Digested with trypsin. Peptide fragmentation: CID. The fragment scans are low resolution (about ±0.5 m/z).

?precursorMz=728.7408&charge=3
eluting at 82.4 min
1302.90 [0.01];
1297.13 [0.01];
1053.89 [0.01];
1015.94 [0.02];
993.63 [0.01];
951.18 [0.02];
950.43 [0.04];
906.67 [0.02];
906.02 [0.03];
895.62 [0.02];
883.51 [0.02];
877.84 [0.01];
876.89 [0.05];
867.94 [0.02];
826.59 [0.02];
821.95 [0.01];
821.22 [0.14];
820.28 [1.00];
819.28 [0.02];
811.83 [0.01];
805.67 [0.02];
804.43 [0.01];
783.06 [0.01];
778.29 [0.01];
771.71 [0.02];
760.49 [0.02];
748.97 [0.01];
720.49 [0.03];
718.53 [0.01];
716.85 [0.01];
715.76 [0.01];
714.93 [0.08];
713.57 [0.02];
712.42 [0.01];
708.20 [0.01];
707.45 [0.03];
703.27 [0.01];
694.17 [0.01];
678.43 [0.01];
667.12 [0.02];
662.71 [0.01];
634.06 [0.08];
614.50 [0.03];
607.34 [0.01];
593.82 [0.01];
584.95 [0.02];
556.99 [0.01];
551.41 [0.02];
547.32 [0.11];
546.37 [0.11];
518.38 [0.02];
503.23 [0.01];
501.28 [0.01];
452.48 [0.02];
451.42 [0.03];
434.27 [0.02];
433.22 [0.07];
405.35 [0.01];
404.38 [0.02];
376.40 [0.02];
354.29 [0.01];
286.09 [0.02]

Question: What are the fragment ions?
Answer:
mz,ion
820.28,y(9)^2+
546.37,b(5)
634.06,y(11)^3+
433.22,b(4)
876.89,y(10)^2+
950.43,y(11)^2+
614.50,y(5)^2+
451.42,y(1)
707.45,y(6)^2+
518.38,a(5)
667.12,y(12)^3+
434.27,b(4) isotope

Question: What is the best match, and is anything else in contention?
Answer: DAVFIPAGWDNDK(tmtpro)K(tmtpro), probability 0.99

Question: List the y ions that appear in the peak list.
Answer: y1, y5, y6, y9, y10, y11 and y12.

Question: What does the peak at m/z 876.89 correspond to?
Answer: m/z 876.89 = y(10)^2+; the last 10 residues (IPAGWDNDKK), charge 2+.